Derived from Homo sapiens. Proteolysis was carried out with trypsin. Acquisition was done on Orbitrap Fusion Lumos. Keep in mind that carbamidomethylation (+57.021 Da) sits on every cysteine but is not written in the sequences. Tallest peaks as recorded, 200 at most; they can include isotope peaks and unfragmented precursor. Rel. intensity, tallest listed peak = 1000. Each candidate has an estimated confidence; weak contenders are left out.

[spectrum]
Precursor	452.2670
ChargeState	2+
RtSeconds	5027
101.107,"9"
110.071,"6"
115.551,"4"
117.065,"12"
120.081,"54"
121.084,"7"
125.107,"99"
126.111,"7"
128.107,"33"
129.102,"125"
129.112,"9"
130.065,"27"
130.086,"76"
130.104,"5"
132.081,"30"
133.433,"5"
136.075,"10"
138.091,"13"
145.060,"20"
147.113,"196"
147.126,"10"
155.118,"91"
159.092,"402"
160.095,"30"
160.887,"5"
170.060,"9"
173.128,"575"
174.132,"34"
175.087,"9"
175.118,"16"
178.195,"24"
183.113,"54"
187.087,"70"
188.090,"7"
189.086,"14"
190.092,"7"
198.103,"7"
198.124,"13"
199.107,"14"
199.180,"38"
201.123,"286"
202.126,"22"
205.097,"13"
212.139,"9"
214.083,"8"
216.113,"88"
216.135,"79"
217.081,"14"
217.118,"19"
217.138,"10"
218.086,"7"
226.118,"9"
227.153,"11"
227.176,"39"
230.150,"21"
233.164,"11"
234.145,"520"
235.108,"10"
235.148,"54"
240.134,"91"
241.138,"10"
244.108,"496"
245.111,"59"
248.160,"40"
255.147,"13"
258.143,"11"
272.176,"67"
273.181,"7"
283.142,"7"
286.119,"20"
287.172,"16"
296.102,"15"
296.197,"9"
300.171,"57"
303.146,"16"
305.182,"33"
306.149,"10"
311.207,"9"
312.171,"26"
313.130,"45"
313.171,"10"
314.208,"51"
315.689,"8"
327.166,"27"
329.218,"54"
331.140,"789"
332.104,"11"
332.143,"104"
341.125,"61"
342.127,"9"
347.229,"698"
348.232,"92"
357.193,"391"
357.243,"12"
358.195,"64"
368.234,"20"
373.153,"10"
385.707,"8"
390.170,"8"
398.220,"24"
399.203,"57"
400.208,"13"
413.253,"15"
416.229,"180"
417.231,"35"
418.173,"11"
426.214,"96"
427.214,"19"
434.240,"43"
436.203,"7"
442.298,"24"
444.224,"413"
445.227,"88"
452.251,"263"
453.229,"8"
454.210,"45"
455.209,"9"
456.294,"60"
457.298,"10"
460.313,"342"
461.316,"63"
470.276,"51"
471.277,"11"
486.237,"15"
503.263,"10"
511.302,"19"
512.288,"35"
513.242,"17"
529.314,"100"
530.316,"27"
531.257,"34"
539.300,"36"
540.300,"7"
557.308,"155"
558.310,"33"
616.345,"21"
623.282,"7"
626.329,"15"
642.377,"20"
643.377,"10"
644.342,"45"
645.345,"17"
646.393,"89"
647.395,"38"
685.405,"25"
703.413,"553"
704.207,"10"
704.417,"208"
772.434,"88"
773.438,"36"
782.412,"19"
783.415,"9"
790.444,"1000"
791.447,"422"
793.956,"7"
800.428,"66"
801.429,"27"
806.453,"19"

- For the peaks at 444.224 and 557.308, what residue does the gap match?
  Between the peaks lies a gap of 113.084, matching leucine or isoleucine (L/I), for which the residue mass is 113.084.

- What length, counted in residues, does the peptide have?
  Number of residues: 8.

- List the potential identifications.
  {"LSGWILSK": 0.99}

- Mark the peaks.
  imm. K 101.107 | int(SG-CO) 117.065 | y1-H2O 129.102 | y1-NH3 130.086 | int(SG) 145.060 | y1 147.113 | imm. W 159.092 | imm. W isotope 160.095 | a2 173.128 | a2 isotope 174.132 | b2-H2O 183.113 | int(IL-CO) 199.180 | b2 201.123 | b2 isotope 202.126 | int(GW-CO) 216.113 | y2-H2O 216.135 | int(GW-CO) isotope 217.118 | y2-H2O isotope 217.138 | int(IL) 227.176 | a3 230.150 | y2 234.145 | y2 isotope 235.148 | b3-H2O 240.134 | b3-H2O isotope 241.138 | int(GW) 244.108 | int(GW) isotope 245.111 | b3 258.143 | int(WI-CO) 272.176 | int(WI-CO) isotope 273.181 | int(ILS-H2O) 296.197 | int(WI) 300.171 | int(SGW-H2O) 313.130 | int(ILS) 314.208 | y3-H2O 329.218 | int(SGW) 331.140 | int(SGW) isotope 332.143 | y3 347.229 | y3 isotope 348.232 | int(GWI) 357.193 | int(GWI) isotope 358.195 | int(WIL) 413.253 | a4 416.229 | a4 isotope 417.231 | b4-H2O 426.214 | b4-H2O isotope 427.214 | y4-H2O 442.298 | b4 444.224 | b4 isotope 445.227 | y4 460.313 | y4 isotope 461.316 | int(GWIL) 470.276 | int(GWIL) isotope 471.277 | a5 529.314 | a5 isotope 530.316 | b5-H2O 539.300 | b5-H2O isotope 540.300 | b5 557.308 | b5 isotope 558.310 | y5 646.393 | y5 isotope 647.395 | y6-H2O 685.405 | y6 703.413 | y6 isotope 704.417 | y7-H2O 772.434 | y7-H2O isotope 773.438 | y7 790.444 | y7 isotope 791.447

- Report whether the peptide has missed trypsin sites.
  None were missed.

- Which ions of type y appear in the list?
  y1, y2, y3, y4, y5, y6 and y7.